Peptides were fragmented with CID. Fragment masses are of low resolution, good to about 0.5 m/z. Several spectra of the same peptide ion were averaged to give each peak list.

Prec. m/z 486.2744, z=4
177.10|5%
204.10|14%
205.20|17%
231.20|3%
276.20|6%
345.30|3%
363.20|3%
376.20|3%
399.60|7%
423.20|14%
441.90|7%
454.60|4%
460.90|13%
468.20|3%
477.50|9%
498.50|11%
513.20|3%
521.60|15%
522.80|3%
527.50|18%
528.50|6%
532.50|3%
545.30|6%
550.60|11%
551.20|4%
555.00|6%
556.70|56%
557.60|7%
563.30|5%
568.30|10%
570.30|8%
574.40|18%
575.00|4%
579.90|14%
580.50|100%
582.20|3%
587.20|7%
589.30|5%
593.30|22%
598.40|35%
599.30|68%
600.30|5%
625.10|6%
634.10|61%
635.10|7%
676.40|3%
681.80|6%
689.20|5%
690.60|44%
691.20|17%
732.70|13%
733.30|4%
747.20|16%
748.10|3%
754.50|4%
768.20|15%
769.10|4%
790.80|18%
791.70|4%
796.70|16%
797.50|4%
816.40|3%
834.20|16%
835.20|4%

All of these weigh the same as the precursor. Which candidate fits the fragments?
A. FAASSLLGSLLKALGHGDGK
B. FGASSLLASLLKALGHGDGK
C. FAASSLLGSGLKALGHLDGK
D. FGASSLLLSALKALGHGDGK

The answer is B. Per candidate, the matched b and y ions number 18 for A, 28 for B, 12 for C and 25 for D.

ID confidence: 99%
What each peak is:
177.10 a2
204.10 y2
205.20 b2
363.20 b4
376.20 y4
423.20 y13^3+
460.90 y14^3+
498.50 y10^2+ or y15^3+
513.20 y5
527.50 y16^3+
556.70 y17^3+
563.30 b6
570.30 y6
580.50 b18^3+
598.40 y12^2+
599.30 y19^3+ or b19^3+
634.10 y13^2+
676.40 b7
690.60 y14^2+
747.20 b8 or y15^2+
790.80 y16^2+
816.40 b9-H2O
834.20 b9 or y17^2+